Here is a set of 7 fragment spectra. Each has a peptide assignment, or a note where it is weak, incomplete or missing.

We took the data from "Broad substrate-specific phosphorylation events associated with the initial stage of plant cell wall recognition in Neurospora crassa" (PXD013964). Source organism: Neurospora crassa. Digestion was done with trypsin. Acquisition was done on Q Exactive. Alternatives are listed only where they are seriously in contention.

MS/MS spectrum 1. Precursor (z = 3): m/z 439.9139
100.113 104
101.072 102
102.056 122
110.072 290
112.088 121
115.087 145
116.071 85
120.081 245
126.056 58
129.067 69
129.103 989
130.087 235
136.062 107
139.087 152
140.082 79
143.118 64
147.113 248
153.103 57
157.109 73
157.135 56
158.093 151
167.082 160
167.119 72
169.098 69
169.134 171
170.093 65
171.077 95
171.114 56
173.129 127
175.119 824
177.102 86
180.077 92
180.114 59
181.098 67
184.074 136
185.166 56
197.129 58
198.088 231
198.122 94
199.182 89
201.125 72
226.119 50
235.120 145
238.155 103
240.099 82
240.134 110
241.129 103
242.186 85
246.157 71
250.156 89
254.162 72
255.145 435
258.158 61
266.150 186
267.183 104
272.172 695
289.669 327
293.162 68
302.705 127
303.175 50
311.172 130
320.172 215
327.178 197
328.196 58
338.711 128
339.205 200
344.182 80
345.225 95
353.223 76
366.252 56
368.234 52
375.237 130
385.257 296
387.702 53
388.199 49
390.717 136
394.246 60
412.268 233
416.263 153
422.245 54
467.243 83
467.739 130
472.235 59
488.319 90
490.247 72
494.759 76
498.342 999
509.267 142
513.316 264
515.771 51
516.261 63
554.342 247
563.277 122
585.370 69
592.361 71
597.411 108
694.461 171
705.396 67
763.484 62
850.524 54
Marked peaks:
| m/z | ion |
|---|---|
| 175.119 | y1 |
| 272.172 | y2 |
| 385.257 | y3 |
| 498.342 | y4 |
| 597.411 | y5 |
| 694.461 | y6 |
| 467.243 | b8(2+) |
| 157.109 | y1-18 |
| 158.093 | y1-17 |
| 254.162 | y2-18 |
| 255.145 | y2-17 |
| 368.234 | y3-17 |
| 763.484 | y7-18 |
| 198.088 | b2-98 |
| 311.172 | b3-98 |
| 101.072 | a1 |
| 112.088 | R-17 immonium |
Call: QS[Phospho]IKSPVLLPR
Confidence in the match: 50%
Lower-ranked matches: QSIKS[Phospho]PVLLPR, probability 50%
The doubt is over which residue is modified.

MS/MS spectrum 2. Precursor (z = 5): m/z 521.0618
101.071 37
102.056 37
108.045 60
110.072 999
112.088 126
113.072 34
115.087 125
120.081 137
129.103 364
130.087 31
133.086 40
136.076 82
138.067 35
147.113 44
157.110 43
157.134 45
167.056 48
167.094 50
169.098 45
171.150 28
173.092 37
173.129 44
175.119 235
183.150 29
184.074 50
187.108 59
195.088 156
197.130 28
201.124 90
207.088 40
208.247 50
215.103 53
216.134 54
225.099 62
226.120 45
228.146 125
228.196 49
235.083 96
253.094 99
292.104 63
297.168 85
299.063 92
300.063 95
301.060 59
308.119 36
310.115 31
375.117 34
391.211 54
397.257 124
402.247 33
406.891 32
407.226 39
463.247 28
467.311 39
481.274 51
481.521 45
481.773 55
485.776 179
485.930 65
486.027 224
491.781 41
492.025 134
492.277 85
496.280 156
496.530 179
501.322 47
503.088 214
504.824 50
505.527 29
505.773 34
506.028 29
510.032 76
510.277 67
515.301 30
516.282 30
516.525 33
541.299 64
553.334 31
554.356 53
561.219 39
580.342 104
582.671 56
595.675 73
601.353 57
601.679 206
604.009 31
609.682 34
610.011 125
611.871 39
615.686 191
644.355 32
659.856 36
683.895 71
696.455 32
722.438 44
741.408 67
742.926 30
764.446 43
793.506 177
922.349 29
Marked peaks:
| m/z | ion |
|---|---|
| 175.119 | y1 |
| 696.455 | y6 |
| 793.506 | y7 |
| 397.257 | y7(2+) |
| 504.824 | y9(2+) |
| 554.356 | y10(2+) |
| 611.871 | y11(2+) |
| 683.895 | y13(2+) |
| 741.408 | y14(2+) |
| 228.146 | b2 |
| 922.349 | b9 |
| 157.110 | y1-18 |
| 297.168 | b3-98 |
| 561.219 | b5-18 |
| 310.115 | b6-17(2+) |
| 112.088 | R-17 immonium |
Call: RAS[Phospho]PSGNDGVVDGSDVSKPPAKKPR
Confidence in the match: 85%
Calculated monoisotopic mass: 2600.2708 Da | Precursor error: +0.7 ppm | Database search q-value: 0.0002 | Residues whose order the peaks leave open: R1-A2, S3-G9, G13-S14, S17-K18, P20-P24

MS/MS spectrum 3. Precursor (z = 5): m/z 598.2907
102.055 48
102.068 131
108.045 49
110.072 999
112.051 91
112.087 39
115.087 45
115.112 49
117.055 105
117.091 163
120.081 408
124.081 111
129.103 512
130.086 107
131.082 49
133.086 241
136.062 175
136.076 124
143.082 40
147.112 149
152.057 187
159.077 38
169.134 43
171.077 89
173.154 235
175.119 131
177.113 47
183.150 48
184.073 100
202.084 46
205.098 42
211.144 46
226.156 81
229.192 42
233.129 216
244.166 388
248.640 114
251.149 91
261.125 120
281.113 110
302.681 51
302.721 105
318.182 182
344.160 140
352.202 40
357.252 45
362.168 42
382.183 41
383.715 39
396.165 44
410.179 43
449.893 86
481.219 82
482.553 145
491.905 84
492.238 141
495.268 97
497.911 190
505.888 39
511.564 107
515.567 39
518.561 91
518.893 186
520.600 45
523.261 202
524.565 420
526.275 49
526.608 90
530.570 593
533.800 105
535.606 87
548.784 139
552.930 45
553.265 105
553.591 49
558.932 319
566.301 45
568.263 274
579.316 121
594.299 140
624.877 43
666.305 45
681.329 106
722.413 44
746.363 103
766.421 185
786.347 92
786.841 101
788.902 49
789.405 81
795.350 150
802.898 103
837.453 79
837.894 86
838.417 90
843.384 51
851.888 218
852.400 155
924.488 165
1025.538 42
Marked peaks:
| m/z | ion |
|---|---|
| 147.112 | y1 |
| 244.166 | y2 |
| 357.252 | y3 |
| 766.421 | y7 |
| 383.715 | y7(2+) |
| 837.453 | y8 |
| 924.488 | y9 |
| 1025.538 | y10 |
| 666.305 | b12(2+) |
| 482.553 | b13(3+) |
| 511.564 | b14(3+) |
| 795.350 | b15(2+) |
| 530.570 | b15(3+) |
| 851.888 | b16(2+) |
| 568.263 | b16(3+) |
| 129.103 | y1-18 |
| 130.086 | y1-17 |
| 226.156 | y2-18 |
| 248.640 | b4-98(2+) |
| 396.165 | b7-18(2+) |
| 481.219 | b9-18(2+) |
| 548.784 | b11-98(2+) |
| 746.363 | b15-98(2+) |
| 786.347 | b15-18(2+) |
| 786.841 | b15-17(2+) |
| 802.898 | b16-98(2+) |
| 843.384 | b16-17(2+) |
| 410.179 | GTNH internal |
| 110.072 | H immonium |
| 112.087 | R-17 immonium |
| 136.076 | Y immonium |
Call: RRNS[Phospho]GGTIGTNHNSGLPYTSAGNTHLPK
Confidence in the match: 65%
Lower-ranked matches: RRNSGGT[Phospho]IGTNHNSGLPYTSAGNTHLPK, probability 25%; RRNSGGTIGT[Phospho]NHNSGLPYTSAGNTHLPK, probability 5%
The doubt is over which residue is modified.

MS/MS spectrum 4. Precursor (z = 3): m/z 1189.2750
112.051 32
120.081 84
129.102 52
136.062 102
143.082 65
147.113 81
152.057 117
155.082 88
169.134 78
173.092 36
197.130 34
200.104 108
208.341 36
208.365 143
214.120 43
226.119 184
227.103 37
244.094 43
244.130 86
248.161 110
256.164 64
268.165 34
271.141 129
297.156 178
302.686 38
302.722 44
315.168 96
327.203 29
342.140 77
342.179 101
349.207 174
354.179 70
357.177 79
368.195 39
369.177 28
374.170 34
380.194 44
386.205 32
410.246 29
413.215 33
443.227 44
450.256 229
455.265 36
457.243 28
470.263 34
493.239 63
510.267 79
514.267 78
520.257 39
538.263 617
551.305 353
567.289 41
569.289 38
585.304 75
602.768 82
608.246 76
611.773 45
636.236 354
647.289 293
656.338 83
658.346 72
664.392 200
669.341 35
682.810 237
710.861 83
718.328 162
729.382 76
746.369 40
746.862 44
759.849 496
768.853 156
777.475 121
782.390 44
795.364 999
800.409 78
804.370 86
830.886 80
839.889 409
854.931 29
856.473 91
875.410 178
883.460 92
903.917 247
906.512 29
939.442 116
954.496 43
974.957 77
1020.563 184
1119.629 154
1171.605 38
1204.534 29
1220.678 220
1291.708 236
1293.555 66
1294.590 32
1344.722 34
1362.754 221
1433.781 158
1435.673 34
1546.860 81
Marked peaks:
| m/z | ion |
|---|---|
| 147.113 | y1 |
| 248.161 | y2 |
| 349.207 | y3 |
| 450.256 | y4 |
| 551.305 | y5 |
| 664.392 | y6 |
| 777.475 | y7 |
| 906.512 | y8 |
| 1020.563 | y9 |
| 1119.629 | y10 |
| 1220.678 | y11 |
| 1291.708 | y12 |
| 1362.754 | y13 |
| 1433.781 | y14 |
| 1546.860 | y15 |
| 636.236 | b7 |
| 1293.555 | b14 |
| 1435.673 | b16 |
| 129.102 | y1-18 |
| 1344.722 | y13-18 |
| 342.140 | b5-98 |
| 538.263 | b7-98 |
| 1204.534 | b13-18 |
| 608.246 | a7 |
| 200.104 | AAG internal |
| 214.120 | AAA internal |
| 226.119 | AAT-18 internal |
| 244.130 | AAT internal |
| 256.164 | IAA internal |
| 271.141 | AAAG internal |
| 297.156 | TVN-18 internal |
| 315.168 | TVN internal |
| 327.203 | IAAA internal |
| 357.177 | NEL internal |
| 386.205 | ATVN internal |
| 470.263 | NELL internal |
Call: SAGGS[Phospho]PVPTSTSIAAATAAAGAAALAAATVNELLTTTTK
Confidence in the match: 60%
Lower-ranked matches: S[Phospho]AGGSPVPTSTSIAAATAAAGAAALAAATVNELLTTTTK, probability 35%
The doubt is over which residue is modified.

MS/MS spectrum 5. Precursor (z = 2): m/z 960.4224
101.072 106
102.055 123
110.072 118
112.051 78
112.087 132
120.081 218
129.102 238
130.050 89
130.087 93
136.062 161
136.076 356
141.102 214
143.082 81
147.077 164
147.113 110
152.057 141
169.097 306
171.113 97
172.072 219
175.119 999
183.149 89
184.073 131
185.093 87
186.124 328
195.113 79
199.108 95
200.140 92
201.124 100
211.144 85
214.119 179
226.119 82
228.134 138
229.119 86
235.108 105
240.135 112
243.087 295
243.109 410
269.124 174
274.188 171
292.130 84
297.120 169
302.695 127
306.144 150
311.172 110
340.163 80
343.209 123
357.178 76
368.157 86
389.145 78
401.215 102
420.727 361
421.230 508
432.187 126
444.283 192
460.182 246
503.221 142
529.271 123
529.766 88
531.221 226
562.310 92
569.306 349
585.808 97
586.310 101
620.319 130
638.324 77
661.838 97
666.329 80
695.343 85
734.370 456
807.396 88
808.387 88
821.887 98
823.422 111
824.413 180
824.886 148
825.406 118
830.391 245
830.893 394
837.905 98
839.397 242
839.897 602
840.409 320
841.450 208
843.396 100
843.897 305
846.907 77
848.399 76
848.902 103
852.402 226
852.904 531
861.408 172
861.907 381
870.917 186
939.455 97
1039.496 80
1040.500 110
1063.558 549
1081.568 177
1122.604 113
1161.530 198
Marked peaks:
| m/z | ion |
|---|---|
| 175.119 | y1 |
| 274.188 | y2 |
| 172.072 | b2 |
| 243.109 | b3 |
| 343.209 | y3-98 |
| 569.306 | y5-98 |
| 1161.530 | y11-98 |
| 389.145 | b4-17 |
| 460.182 | b5-17 |
| 531.221 | b6-17 |
| 102.055 | E immonium |
| 112.087 | R-17 immonium |
| 136.076 | Y immonium |
Call: NGAYAALPLGTGS[Phospho]PES[Phospho]VR
Confidence in the match: 70%
Lower-ranked matches: NGAYAALPLGT[Phospho]GSPES[Phospho]VR, probability 20%
The doubt is over which residue is modified.

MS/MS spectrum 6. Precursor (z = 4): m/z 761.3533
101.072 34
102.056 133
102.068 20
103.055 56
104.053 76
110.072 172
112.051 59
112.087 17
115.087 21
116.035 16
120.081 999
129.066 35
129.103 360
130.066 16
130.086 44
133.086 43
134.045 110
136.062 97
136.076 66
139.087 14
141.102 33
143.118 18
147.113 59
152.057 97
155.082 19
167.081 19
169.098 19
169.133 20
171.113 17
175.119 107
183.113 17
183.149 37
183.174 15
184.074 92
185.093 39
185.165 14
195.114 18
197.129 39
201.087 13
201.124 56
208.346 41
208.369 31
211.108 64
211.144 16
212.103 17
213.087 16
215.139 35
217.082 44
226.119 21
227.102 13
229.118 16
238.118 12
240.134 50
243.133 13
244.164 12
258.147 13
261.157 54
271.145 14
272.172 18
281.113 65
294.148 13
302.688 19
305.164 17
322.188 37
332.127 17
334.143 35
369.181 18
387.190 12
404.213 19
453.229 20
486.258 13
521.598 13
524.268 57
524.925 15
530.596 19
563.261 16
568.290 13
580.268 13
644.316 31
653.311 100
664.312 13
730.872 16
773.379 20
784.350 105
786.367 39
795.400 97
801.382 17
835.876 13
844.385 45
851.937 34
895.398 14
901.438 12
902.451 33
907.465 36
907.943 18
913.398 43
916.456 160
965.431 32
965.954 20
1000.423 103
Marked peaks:
| m/z | ion |
|---|---|
| 175.119 | y1 |
| 322.188 | y2 |
| 453.229 | y3 |
| 524.268 | y4 |
| 653.311 | y5 |
| 784.350 | y6 |
| 913.398 | y7 |
| 1000.423 | y8 |
| 844.385 | b15(2+) |
| 563.261 | b15(3+) |
| 305.164 | y2-17 |
| 730.872 | b14-98(2+) |
| 835.876 | b15-17(2+) |
| 851.937 | b16-98(2+) |
| 916.456 | b17-98(2+) |
| 102.056 | a1 |
| 129.066 | AG internal |
| 183.113 | SL-18 internal |
| 201.087 | EA internal |
| 201.124 | SL internal |
| 215.139 | EL-28 internal |
| 217.082 | SE internal |
| 243.133 | EL internal |
| 332.127 | MEA internal |
| 101.072 | Q immonium |
| 104.053 | M immonium |
| 110.072 | H immonium |
| 112.087 | R-17 immonium |
| 120.081 | F immonium |
Call: ERAQSLAGHRPS[Phospho]STELEISEMEAMFR
Confidence in the match: 30%
Lower-ranked matches: ERAQSLAGHRPSS[Phospho]TELEISEMEAMFR, probability 30%; ERAQS[Phospho]LAGHRPSSTELEISEMEAMFR, probability 20%; ERAQSLAGHRPSST[Phospho]ELEISEMEAMFR, probability 10%
The doubt is over which residue is modified.

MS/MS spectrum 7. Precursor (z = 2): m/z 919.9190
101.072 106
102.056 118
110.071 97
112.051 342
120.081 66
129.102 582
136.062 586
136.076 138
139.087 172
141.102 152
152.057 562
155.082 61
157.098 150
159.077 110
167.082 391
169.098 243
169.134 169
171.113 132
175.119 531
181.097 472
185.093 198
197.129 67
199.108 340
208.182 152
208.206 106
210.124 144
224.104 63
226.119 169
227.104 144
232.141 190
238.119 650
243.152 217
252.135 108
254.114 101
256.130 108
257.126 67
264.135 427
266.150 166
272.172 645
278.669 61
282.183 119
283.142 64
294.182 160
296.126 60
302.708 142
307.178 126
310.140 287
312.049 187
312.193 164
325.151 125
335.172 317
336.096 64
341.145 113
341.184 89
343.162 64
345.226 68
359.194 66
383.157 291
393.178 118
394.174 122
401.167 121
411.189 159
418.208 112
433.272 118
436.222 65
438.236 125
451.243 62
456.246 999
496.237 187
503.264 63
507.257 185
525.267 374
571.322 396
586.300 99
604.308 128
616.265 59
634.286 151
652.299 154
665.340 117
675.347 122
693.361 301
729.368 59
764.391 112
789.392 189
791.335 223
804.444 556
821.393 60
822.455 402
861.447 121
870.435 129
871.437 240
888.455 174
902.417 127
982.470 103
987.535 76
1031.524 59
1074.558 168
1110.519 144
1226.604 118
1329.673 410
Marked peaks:
| m/z | ion |
|---|---|
| 175.119 | y1 |
| 675.347 | y6 |
| 789.392 | y7 |
| 888.455 | y8 |
| 987.535 | y9 |
| 1074.558 | y10 |
| 1329.673 | y13 |
| 665.340 | y13(2+) |
| 870.435 | y8-18 |
| 871.437 | y8-17 |
| 341.145 | b4-98 |
| 102.056 | E immonium |
Call: SSS[Phospho]PAPSASVVNENIGSR
Confidence in the match: 40%
Lower-ranked matches: S[Phospho]SSPAPSASVVNENIGSR, probability 35%; SS[Phospho]SPAPSASVVNENIGSR, probability 15%
The doubt is over which residue is modified.